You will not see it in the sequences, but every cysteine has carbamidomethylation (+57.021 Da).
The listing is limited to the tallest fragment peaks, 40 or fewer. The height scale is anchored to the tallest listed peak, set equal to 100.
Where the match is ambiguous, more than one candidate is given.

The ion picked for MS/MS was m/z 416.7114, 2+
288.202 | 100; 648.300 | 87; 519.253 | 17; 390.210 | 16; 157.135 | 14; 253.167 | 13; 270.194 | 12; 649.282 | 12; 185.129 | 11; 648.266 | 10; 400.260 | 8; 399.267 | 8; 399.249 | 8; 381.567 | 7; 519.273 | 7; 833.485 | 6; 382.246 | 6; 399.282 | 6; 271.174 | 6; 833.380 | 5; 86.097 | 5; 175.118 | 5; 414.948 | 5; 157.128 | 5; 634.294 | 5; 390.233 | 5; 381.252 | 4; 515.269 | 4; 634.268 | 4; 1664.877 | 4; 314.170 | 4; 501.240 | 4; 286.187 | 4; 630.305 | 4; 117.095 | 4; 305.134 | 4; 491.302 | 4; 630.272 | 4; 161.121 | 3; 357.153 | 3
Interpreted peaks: 86.10 imm. L/I, 157.14 a2, 175.12 y1, 185.13 b2, 314.17 b3, 390.21 y4, 501.24 y5-H2O, 519.25 y5, 630.27 y6-H2O, 648.30 y6
Top hit: AIEEGSAR
Posterior probability: 0.95
Not ruled out: none found
Monoisotopic mass: 831.4086 Da; Bonds covered: 4 of 7; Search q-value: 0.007; Protein match: Translation initiation factor IF-2 (infB, P55972); Residues: 613-620; Organism: Helicobacter pylori; Neutral mass: 831.408 Da; Order not shown by the fragments: A1-I2, G5-A7

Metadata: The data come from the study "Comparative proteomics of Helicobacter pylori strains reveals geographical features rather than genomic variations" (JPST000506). Sample conditions: organism: Helicobacter pylori. Peptides were generated by digestion with trypsin.